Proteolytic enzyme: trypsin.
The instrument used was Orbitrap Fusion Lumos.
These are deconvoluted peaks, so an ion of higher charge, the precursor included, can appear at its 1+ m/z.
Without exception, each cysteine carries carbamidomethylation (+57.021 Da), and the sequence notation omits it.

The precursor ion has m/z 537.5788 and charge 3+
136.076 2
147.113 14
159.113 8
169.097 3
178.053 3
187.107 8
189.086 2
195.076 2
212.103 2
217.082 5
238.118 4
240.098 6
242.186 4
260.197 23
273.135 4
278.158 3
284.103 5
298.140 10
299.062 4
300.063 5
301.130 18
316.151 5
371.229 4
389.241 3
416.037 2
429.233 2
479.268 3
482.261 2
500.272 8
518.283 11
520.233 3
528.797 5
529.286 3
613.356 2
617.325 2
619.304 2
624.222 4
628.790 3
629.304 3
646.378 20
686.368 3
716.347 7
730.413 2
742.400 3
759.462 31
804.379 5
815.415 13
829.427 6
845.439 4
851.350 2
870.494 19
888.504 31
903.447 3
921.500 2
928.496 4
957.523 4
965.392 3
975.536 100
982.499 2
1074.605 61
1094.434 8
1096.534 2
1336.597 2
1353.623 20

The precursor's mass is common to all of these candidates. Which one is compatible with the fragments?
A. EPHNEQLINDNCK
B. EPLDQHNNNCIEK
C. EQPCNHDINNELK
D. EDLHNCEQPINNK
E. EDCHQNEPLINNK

The peptide is EQPCNHDINNELK (C). Tally of matched b and y ions: 1 for A, 2 for B, 10 for C, 1 for D and 1 for E.

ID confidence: 99%
Assigned peaks: 147.113 = y1; 240.098 = b2-H2O; 242.186 = y2-H2O; 260.197 = y2; 371.229 = y3-H2O; 389.241 = y3; 617.325 = y5; 628.790 = y10^2+; 730.413 = y6; 845.439 = y7; 982.499 = y8; 1096.534 = y9; 1336.597 = y11-NH3; 1353.623 = y11